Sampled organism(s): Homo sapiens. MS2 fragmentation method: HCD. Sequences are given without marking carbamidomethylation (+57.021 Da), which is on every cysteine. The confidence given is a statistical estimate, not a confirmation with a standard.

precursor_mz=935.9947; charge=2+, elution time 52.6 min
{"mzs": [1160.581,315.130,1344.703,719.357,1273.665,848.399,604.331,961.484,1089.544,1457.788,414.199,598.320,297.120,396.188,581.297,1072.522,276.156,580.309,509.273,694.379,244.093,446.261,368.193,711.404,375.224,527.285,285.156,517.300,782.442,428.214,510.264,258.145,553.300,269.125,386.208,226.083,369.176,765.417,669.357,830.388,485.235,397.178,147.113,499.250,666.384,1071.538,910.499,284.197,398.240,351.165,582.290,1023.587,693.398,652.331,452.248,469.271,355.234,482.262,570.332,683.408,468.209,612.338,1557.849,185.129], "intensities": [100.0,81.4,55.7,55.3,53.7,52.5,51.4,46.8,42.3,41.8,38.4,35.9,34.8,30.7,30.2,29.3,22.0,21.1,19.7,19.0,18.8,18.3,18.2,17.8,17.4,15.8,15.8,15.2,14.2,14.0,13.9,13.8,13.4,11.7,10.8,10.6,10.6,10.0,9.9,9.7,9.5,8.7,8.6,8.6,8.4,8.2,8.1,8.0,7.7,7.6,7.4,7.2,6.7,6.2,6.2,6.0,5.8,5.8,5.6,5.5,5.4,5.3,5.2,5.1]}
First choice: ENAVLALAQIEN[Deamidated]SAAVEK (99%)
Modifications: deamidation on N12
Mass error: +3.5 ppm
Matched intensity: 85%
Bond coverage: 16 of 17
Ion assignments: [(147.11, "y1"), (185.13, "internal LA"), (226.08, "b2-H2O"), (244.09, "b2"), (258.15, "y2-H2O"), (276.16, "y2"), (284.20, "internal AVL"), (285.16, "internal NAV"), (297.12, "b3-H2O"), (315.13, "b3"), (355.23, "internal AVLA"), (375.22, "y3"), (396.19, "b4-H2O"), (398.24, "internal NAVL"), (414.20, "b4"), (446.26, "y4"), (509.27, "b5-H2O"), (517.30, "y5"), (527.29, "b5"), (580.31, "b6-H2O"), (581.30, "b6-NH3"), (598.32, "b6"), (604.33, "y6"), (683.41, "a7"), (693.40, "b7-H2O"), (694.38, "b7-NH3"), (711.40, "b7"), (719.36, "y7"), (765.42, "b8-NH3"), (782.44, "b8"), (830.39, "y8-H2O"), (848.40, "y8"), (910.50, "b9"), (961.48, "y9"), (1023.59, "b10"), (1071.54, "y10-H2O"), (1072.52, "y10-NH3"), (1089.54, "y10"), (1160.58, "y11"), (1273.67, "y12"), (1344.70, "y13"), (1457.79, "y14")]